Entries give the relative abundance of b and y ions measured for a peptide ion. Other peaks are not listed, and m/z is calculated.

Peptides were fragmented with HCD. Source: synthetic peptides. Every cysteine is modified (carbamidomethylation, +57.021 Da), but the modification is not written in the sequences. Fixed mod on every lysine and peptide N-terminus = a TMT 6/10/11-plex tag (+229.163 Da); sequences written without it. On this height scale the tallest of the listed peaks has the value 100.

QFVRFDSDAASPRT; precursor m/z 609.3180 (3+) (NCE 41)
1. (120.066,4) "y1"
2. (120.081,47) "imm(F)"
3. (276.167,3) "y2"
4. (358.229,50) "b1"
5. (373.219,16) "y3"
6. (380.737,24) "b4^2"
7. (454.271,2) "b5^2"
8. (460.251,14) "y4"
9. (505.297,64) "b2"
10. (511.785,66) "b6^2"
11. (531.289,18) "y5"
12. (555.301,5) "b7^2"
13. (602.326,67) "y6"
14. (604.366,29) "b3"
15. (611.794,2) "y11^2"
16. (612.814,100) "b8^2"
17. (648.333,31) "b9^2"
18. (661.328,2) "y12^2"
19. (683.851,24) "b10^2"
20. (717.353,11) "y7"
21. (727.367,15) "b11^2"
22. (734.863,4) "y13^2"
23. (775.894,5) "b12^2"
24. (804.385,28) "y8"
25. (919.412,8) "y9"
26. (1066.480,11) "y10"
27. (1224.621,2) "b8"
28. (1295.658,1) "b9"
29. (1366.695,1) "b10"

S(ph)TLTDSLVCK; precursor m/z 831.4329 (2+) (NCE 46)
1. (376.276,100) "y1"
2. (397.169,30) "b1"
3. (418.249,61) "y5^2"
4. (536.306,93) "y2"
5. (635.375,20) "y3"
6. (835.491,10) "y5"

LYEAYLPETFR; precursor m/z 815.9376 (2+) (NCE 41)
1. (175.119,74) "y1"
2. (322.187,19) "y2"
3. (343.254,84) "b1"
4. (423.235,43) "y3"
5. (506.318,35) "b2"
6. (552.278,5) "y4"
7. (635.360,78) "b3"
8. (649.330,37) "y5"
9. (706.397,100) "b4"
10. (762.414,11) "y6"
11. (869.461,65) "b5"
12. (925.478,10) "y7"
13. (982.545,18) "b6"
14. (996.515,22) "y8"
15. (1125.557,9) "y9"
16. (1208.640,2) "b8"
17. (1288.621,16) "y10"
18. (1456.756,5) "b10"

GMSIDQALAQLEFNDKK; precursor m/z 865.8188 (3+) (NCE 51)
1. (287.192,36) "b1"
2. (367.270,4) "y2^2"
3. (376.276,20) "y1"
4. (418.232,38) "b2"
5. (505.264,82) "b3"
6. (618.348,37) "b4"
7. (733.375,100) "b5"
8. (733.534,8) "y2"
9. (861.434,42) "b6"
10. (932.471,20) "b7"
11. (962.604,1) "y4"
12. (1045.555,4) "b8"
13. (1116.592,2) "b9"

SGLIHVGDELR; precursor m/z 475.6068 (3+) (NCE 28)
1. (175.119,7) "y1"
2. (288.203,21) "y2"
3. (344.685,1) "y6^2"
4. (369.229,100) "b5^2"
5. (374.224,3) "b2"
6. (413.214,34) "y7^2"
7. (417.246,12) "y3"
8. (418.763,18) "b6^2"
9. (447.274,4) "b7^2"
10. (469.756,2) "y8^2"
11. (487.308,39) "b3"
12. (504.787,11) "b8^2"
13. (532.273,4) "y4"
14. (569.309,17) "b9^2"
15. (589.294,73) "y5"
16. (600.392,86) "b4"
17. (625.851,2) "b10^2"
18. (688.362,51) "y6"
19. (737.451,5) "b5"
20. (825.421,7) "y7"

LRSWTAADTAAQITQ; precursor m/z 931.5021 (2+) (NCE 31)
1. (147.076,12) "y1"
2. (248.124,24) "y2"
3. (361.208,3) "y3"
4. (489.267,2) "y4"
5. (499.355,1) "b2"
6. (508.298,1) "b7^2"
7. (565.811,26) "b8^2"
8. (616.335,8) "b9^2"
9. (651.854,20) "b10^2"
10. (687.372,33) "b11^2"
11. (732.389,1) "y7"
12. (751.402,100) "b12^2"
13. (807.944,24) "b13^2"
14. (858.468,13) "b14^2"
15. (873.514,1) "b5"
16. (944.552,2) "b6"
17. (1015.589,3) "b7"
18. (1130.616,10) "b8"
19. (1231.663,2) "b9"
20. (1302.700,5) "b10"
21. (1373.737,10) "b11"
22. (1501.796,8) "b12"
23. (1614.880,3) "b13"

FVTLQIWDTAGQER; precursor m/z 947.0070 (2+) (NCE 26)
1. (175.119,23) "y1"
2. (304.162,4) "y2"
3. (377.239,42) "b1"
4. (432.220,3) "y3"
5. (476.307,44) "b2"
6. (489.242,7) "y4"
7. (560.279,6) "y5"
8. (577.355,23) "b3"
9. (661.326,100) "y6"
10. (690.439,28) "b4"
11. (776.353,15) "y7"
12. (818.497,35) "b5"
13. (931.581,37) "b6"
14. (962.433,33) "y8"
15. (1075.517,19) "y9"
16. (1117.661,9) "b7"
17. (1203.575,20) "y10"
18. (1232.688,49) "b8"
19. (1316.659,13) "y11"
20. (1404.772,5) "b10"
21. (1417.707,27) "y12"
22. (1461.794,2) "b11"
23. (1516.775,17) "y13"
24. (1589.853,3) "b12"
25. (1718.895,6) "b13"

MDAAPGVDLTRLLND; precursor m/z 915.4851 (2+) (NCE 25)
1. (248.088,3) "y2"
2. (361.211,22) "b1"
3. (474.256,3) "y4"
4. (476.238,99) "b2"
5. (547.275,30) "b3"
6. (618.312,100) "b4"
7. (678.861,21) "b11^2"
8. (731.405,5) "y6"
9. (735.403,13) "b12^2"
10. (791.945,26) "b13^2"
11. (844.489,75) "y7"
12. (848.966,90) "b14^2"
13. (871.455,16) "b7"
14. (959.516,10) "y8"
15. (986.481,65) "b8"
16. (1058.584,4) "y9"
17. (1099.566,4) "b9"
18. (1115.605,4) "y10"
19. (1212.658,74) "y11"
20. (1283.695,14) "y12"
21. (1354.733,64) "y13"
22. (1469.759,15) "y14"

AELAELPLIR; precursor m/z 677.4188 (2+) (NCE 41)
1. (175.119,54) "y1"
2. (288.203,6) "y2"
3. (301.207,19) "b1"
4. (401.287,2) "y3"
5. (430.250,37) "b2"
6. (498.340,18) "y4"
7. (543.334,22) "b3"
8. (611.424,36) "y5"
9. (614.371,33) "b4"
10. (740.466,5) "y6"
11. (743.414,100) "b5"
12. (811.504,13) "y7"
13. (856.498,50) "b6"
14. (924.588,18) "y8"
15. (953.551,5) "b7"
16. (1053.630,12) "y9"
17. (1066.635,6) "b8"

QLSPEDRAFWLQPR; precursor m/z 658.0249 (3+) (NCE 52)
1. (120.081,37) "imm(F)"
2. (175.119,44) "y1"
3. (272.172,51) "y2"
4. (358.229,100) "b1"
5. (400.230,7) "y3"
6. (471.313,37) "b2"
7. (513.314,12) "y4"
8. (528.288,8) "b7^2"
9. (537.304,1) "y8^2"
10. (558.345,28) "b3"
11. (563.806,2) "b8^2"
12. (637.341,2) "b9^2"
13. (784.440,3) "b5"
14. (846.462,5) "y6"
15. (899.467,6) "b6"
16. (917.499,5) "y7"

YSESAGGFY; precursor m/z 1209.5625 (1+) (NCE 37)
1. (182.081,2) "y1"
2. (329.150,4) "y2"
3. (393.234,73) "b1"
4. (480.266,55) "b2"
5. (609.308,100) "b3"
6. (696.340,85) "b4"
7. (767.377,29) "b5"
8. (824.399,36) "b6"
9. (881.420,31) "b7"
10. (1028.489,6) "b8"